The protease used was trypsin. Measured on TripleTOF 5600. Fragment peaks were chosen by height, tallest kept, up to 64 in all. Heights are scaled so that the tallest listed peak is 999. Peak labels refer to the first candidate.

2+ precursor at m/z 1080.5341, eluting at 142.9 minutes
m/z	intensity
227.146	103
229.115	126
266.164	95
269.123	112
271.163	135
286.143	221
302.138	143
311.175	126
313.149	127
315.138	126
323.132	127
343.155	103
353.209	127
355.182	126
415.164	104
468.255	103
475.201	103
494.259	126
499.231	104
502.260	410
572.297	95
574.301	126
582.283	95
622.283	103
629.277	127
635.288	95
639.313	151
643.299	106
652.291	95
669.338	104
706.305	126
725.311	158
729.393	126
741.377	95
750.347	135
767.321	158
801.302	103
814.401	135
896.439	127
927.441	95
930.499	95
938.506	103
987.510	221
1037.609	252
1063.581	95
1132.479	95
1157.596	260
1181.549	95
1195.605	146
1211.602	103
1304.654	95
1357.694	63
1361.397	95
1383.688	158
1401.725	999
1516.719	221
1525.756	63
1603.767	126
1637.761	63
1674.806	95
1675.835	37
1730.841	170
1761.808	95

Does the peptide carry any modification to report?
Nope.

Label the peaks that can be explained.
502.260: y4 | 729.393: y6 +NL | 1157.596: y11 | 1304.654: y12 +F | 1401.725: y13 +P | 1516.719: y14 +D | 1603.767: y15 +S | 1674.806: y16 +A | 1761.808: y17 +S | 229.115: b2 +ID | 286.143: b3 +G | 1383.688: y13-H2O | 750.347: y14-NH3^2

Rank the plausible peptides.
#1 IDGISASDPFGLGSNNLPTER (prob. 0.99)

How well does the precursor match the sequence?
By calculation the m/z is 1080.5320, which means an error of +1.9 ppm.

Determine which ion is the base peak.
The identity of the m/z 1401.725 peak is y13: the last 13 residues (PFGLGSNNLPTER), charge 1+.

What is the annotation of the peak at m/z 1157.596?
m/z 1157.596 is assigned as y11, that is, the last 11 residues (GLGSNNLPTER), charge 1+.

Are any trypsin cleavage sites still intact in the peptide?
No missed sites.